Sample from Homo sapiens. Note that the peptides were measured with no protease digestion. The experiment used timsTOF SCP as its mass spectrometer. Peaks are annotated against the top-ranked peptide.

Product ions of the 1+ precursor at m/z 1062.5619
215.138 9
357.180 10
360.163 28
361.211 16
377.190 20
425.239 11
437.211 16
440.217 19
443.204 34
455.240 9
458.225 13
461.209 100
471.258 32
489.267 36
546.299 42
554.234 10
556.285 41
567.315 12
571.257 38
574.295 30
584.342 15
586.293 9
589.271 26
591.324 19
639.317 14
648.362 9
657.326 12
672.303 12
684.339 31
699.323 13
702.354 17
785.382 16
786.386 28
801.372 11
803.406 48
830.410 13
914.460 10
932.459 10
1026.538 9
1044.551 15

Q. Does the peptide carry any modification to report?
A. The answer is no.

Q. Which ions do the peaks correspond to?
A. 361.211 [y3 +TQL], 489.267 [y4 +Q], 215.138 [b2 +TI], 461.209 [b4 +MD], 574.295 [b5 +L], 702.354 [b6 +Q], 803.406 [b7 +T], 471.258 [y4-H2O], 584.342 [y5-H2O], 830.410 [y7-H2O], 443.204 [b4-H2O], 556.285 [b5-H2O], 684.339 [b6-H2O], 546.299 [a5], 1044.551 [precursor-H2O], 357.180 [internal DLQ], 360.163 [internal IMD], 458.225 [internal DLQT]

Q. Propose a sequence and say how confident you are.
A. TIMDLQTQL
Confidence: confident
Not ruled out: none